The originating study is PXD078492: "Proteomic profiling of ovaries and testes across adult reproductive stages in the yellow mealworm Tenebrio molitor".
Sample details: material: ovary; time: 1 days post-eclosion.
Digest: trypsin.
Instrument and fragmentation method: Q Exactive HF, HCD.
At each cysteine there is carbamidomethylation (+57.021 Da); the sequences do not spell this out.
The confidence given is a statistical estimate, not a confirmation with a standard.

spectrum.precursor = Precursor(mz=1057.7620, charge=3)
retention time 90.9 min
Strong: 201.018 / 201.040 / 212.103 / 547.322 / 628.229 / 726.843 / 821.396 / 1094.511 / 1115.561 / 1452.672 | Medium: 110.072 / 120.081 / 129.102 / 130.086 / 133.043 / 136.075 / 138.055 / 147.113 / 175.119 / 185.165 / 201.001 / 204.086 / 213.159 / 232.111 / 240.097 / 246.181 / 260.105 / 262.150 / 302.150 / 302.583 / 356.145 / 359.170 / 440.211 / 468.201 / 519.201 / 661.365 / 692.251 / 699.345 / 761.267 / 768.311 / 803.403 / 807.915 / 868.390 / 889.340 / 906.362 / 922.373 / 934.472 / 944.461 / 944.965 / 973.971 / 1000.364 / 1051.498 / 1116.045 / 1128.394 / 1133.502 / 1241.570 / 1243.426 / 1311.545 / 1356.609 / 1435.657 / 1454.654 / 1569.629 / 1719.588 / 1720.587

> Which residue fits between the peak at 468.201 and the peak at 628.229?
The residue matching the gap of 160.028 is cysteine (C) with carbamidomethylation, residue mass 160.031.

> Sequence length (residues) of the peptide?
Its length is 28 residues.

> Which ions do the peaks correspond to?
mz,ion
147.113,y1
246.181,y2
547.322,y5
661.365,y6
821.396,y7
934.472,y8
1094.511,y9
1241.570,y10
1452.672,y12
726.843,y12++
260.105,b2
468.201,b4
628.229,b5
1128.394,b10
1243.426,b11
1719.588,b16
129.102,y1-H2O
130.086,y1-NH3
1435.657,y12-NH3
692.251,b13-H2O++
133.043,a1
232.111,a2
212.103,PN internal
302.150,PGF internal
359.170,PNF internal
519.201,PNFC internal
110.072,H immonium
120.081,F immonium
1720.587,b16 iso1

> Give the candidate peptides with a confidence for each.
CVAHCPGGCEN[Deamidated]GTCSAPNFCICNPGFVK (0.98)

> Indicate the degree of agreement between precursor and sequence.
The error is +1.5 ppm, given a calculated m/z of 1057.7605.